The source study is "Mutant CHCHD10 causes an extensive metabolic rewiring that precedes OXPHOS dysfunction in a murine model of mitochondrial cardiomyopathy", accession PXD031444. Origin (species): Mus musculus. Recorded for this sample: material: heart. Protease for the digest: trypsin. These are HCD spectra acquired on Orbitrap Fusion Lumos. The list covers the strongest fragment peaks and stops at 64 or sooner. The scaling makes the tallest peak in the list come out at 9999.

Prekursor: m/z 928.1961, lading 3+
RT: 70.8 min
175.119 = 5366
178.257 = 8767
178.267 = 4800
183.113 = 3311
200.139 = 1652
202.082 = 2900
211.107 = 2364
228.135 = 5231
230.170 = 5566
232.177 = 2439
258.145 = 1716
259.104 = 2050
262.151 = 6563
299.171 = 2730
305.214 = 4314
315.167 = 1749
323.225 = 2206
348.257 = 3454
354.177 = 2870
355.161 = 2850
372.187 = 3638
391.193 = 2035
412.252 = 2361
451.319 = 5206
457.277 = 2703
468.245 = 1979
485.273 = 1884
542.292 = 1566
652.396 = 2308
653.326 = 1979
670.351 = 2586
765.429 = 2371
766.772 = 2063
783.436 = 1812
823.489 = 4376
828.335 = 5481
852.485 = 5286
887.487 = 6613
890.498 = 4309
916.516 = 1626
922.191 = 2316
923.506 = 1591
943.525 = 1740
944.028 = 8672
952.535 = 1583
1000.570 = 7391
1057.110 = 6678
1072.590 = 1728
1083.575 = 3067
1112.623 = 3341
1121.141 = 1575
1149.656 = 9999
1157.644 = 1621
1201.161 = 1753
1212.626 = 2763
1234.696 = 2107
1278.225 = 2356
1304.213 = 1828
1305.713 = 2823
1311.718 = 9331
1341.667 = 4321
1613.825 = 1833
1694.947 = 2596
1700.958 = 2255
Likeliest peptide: LNSGLGQLILK(tmtpro)EEMEK(tmtpro)ESR, secure
Mods: a TMTpro tag on K11 and a TMTpro tag on K16
Monoisotopic mass: 2781.5556 Da
Error: +3.9 ppm
Matched intensity: 65%
Backbone bonds with an ion: 18 of 18
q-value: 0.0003
From protein: Actin-binding LIM protein 1 (Ablim1, Q8K4G5)
Location: 694-712
Neutral mass: 2781.566 Da
Stretches of unproven order: none
Matched peaks:
175.119 = 5366 (y1)
178.257 = 8767 (?)
178.267 = 4800 (?)
183.113 = 3311 (?)
200.139 = 1652 (a2)
202.082 = 2900 (int NS)
211.107 = 2364 (b2-NH3)
228.135 = 5231 (b2)
230.170 = 5566 (?)
232.177 = 2439 (?)
258.145 = 1716 (int SGL)
259.104 = 2050 (int NSG)
262.151 = 6563 (y2)
299.171 = 2730 (int LGQ)
305.214 = 4314 (whole tag)
315.167 = 1749 (b3)
323.225 = 2206 (?)
348.257 = 3454 (?)
354.177 = 2870 (b4-H2O)
355.161 = 2850 (b4-NH3)
372.187 = 3638 (b4)
391.193 = 2035 (y3)
412.252 = 2361 (y4^2)
451.319 = 5206 (?)
457.277 = 2703 (a5)
468.245 = 1979 (b5-NH3)
485.273 = 1884 (b5)
542.292 = 1566 (b6)
652.396 = 2308 (?)
653.326 = 1979 (b7-NH3)
670.351 = 2586 (b7)
765.429 = 2371 (b8-H2O)
766.772 = 2063 (?)
783.436 = 1812 (b8)
823.489 = 4376 (y4)
828.335 = 5481 (?)
852.485 = 5286 (y17^3)
887.487 = 6613 (y9^2)
890.498 = 4309 (y18^3)
916.516 = 1626 (?)
922.191 = 2316 (parent-H2O^3)
923.506 = 1591 (?)
943.525 = 1740 (?)
944.028 = 8672 (y10^2)
952.535 = 1583 (y5)
1000.570 = 7391 (y11^2)
1057.110 = 6678 (y12^2)
1072.590 = 1728 (?)
1083.575 = 3067 (y6)
1112.623 = 3341 (y13-NH3^2)
1121.141 = 1575 (y13^2)
1149.656 = 9999 (y14^2)
1157.644 = 1621 (?)
1201.161 = 1753 (?)
1212.626 = 2763 (y7)
1234.696 = 2107 (y16^2)
1278.225 = 2356 (y17^2)
1304.213 = 1828 (?)
1305.713 = 2823 (?)
1311.718 = 9331 (?)
1341.667 = 4321 (y8)
1613.825 = 1833 (?)
1694.947 = 2596 (?)
1700.958 = 2255 (?)